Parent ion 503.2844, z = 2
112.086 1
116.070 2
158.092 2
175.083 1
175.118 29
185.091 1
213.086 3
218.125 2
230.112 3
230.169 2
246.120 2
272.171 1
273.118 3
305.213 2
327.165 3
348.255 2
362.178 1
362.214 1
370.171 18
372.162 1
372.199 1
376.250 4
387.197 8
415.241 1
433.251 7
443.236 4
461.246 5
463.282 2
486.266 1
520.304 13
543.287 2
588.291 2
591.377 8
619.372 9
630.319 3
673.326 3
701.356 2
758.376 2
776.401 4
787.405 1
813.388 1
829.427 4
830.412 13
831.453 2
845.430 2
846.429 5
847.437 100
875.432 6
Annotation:
ion	m/z
y1	175.12
y3	387.20
y4	486.27
y5	543.29
y6	630.32
b1	376.25
b2	463.28
b3	520.30
b4	619.37
b6	831.45
y1-NH3	158.09
y2-NH3	273.12
y3-NH3	370.17
a1	348.26
a4	591.38
Imm-R-NH3	112.09
intact tag	305.21
Best candidate: (+304.21)-ASGVPDR (firm, 99%)
Molecular formula: C36[13C]7H73N11[15N]2O14; Intensity explained: 37%; Cleavages seen: 5 of 6; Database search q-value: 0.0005

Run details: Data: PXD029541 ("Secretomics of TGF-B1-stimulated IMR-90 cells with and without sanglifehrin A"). The origin of the sample is Homo sapiens. Proteins were proteolysed with trypsin.